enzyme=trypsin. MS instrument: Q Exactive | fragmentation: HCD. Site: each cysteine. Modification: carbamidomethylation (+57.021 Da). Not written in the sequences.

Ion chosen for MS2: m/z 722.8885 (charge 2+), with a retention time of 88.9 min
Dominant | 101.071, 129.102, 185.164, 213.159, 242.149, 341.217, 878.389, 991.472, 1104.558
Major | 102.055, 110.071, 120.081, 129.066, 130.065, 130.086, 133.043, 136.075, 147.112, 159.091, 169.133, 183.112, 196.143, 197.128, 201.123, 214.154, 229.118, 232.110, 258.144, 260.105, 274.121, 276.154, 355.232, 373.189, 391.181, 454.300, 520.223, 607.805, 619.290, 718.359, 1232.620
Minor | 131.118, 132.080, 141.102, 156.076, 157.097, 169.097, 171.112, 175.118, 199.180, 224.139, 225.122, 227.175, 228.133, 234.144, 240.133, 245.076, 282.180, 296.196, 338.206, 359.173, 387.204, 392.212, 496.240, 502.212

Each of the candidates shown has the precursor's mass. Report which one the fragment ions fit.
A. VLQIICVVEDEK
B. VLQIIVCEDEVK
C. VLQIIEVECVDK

A
b and y ions matched: 14 for A, 10 for B and 9 for C.

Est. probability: 99%
Matched peaks: 101.071 Imm-Q; 102.055 Imm-E; 129.102 y1-H2O; 130.086 y1-NH3; 133.043 Imm-C(cam); 147.112 y1; 185.164 a2; 199.180 int II-CO; 201.123 int VE-CO; 213.159 b2; 214.154 int LQ-CO; 227.175 int II; 229.118 int VE; 232.110 int CV-CO; 242.149 int LQ; 245.076 int ED; 258.144 y2-H2O; 260.105 int CV; 274.121 int IC; 276.154 y2; 341.217 b3; 355.232 int LQI; 359.173 int CVV; 373.189 int ICV; 387.204 int IIC; 391.181 y3; 454.300 b4; 496.240 y8++; 502.212 y4-H2O; 520.223 y4; 607.805 y10-H2O++; 619.290 y5; 718.359 y6; 878.389 y7; 991.472 y8; 1104.558 y9; 1232.620 y10